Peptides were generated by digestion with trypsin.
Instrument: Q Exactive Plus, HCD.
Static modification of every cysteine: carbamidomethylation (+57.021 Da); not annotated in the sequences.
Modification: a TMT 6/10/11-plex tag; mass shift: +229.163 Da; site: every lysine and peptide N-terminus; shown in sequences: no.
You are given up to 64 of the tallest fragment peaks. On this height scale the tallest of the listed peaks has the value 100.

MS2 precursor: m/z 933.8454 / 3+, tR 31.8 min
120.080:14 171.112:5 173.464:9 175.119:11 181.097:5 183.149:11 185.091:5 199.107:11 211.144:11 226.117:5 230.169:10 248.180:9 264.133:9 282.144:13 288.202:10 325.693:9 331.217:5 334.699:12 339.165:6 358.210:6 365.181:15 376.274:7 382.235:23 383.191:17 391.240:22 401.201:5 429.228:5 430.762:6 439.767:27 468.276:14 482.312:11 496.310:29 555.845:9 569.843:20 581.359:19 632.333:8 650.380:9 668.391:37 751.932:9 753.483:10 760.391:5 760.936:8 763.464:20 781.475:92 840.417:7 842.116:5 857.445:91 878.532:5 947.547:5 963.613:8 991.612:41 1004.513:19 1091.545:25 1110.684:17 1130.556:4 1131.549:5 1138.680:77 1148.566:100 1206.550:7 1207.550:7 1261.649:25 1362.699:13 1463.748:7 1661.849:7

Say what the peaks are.
175.119 is y(1), 288.202 is y(2), 632.333 is y(5), 760.391 is y(6), 857.445 is y(7), 429.228 is y(7)^2+, 1004.513 is y(8), 1091.545 is y(9), 1148.566 is y(10), 1261.649 is y(11), 1362.699 is y(12), 1463.748 is y(13), 1661.849 is y(15), 331.217 is b(1), 468.276 is b(2), 581.359 is b(3), 668.391 is b(4), 334.699 is b(4)^2+, 781.475 is b(5), 391.240 is b(5)^2+, 878.532 is b(6), 439.767 is b(6)^2+, 991.612 is b(7), 496.310 is b(7)^2+, 1138.680 is b(8), 569.843 is b(8)^2+, 840.417 is y(7)-NH3, 1130.556 is y(10)-H2O, 1131.549 is y(10)-NH3, 650.380 is b(4)-H2O, 325.693 is b(4)-H2O^2+, 763.464 is b(5)-H2O, 382.235 is b(5)-H2O^2+, 430.762 is b(6)-H2O^2+, 760.936 is b(12)-H2O^2+, 753.483 is a(5), 963.613 is a(7), 1110.684 is a(8), 171.112 is internal IG, 181.097 is internal PT-H2O, 183.149 is internal LP-CO, 199.107 is internal PT, 211.144 is internal LP, 226.117 is internal PQ, 358.210 is internal PLF, 401.201 is internal PTTT, 120.080 is imm(F), 230.169 is cleaved tag

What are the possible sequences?
THLSLPLFPTTTIGSFPQTNEIR
Probability: 99%

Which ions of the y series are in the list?
y1, y2, y5, y6, y7, y8, y9, y10, y11, y12, y13 and y15.